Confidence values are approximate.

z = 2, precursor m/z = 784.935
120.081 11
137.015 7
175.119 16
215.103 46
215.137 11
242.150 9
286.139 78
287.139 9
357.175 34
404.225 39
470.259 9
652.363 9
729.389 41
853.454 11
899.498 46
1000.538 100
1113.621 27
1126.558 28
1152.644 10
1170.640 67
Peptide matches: {"VDALGLTLGPIDAASR": 0.99}
Monoisotopic mass: 1567.8570 Da; Matched intensity: 88%; Backbone bonds with an ion: 9 of 15; From protein: DegP/HtrA-family serine protease (CCNA_02846, A0A0H3CA51); Position in protein: 433-448; Observed mass: 1567.855 Da
Interpreted peaks:
175.119	y1+
215.103	b2+
215.137	LT internal
242.150	ALG internal
286.139	b3+
357.175	DALG internal
404.225	y4+
652.363	b7-H2O+
729.389	y7+
899.498	y9+
1000.538	y10+
1113.621	y11+
1152.644	y12-H2O+
1170.640	y12+

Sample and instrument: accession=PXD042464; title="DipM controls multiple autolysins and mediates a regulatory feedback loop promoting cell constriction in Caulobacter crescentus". Taxonomy: Caulobacter vibrioides. The enzyme used for digestion was trypsin. Instrument: Q Exactive Plus; fragmentation: HCD.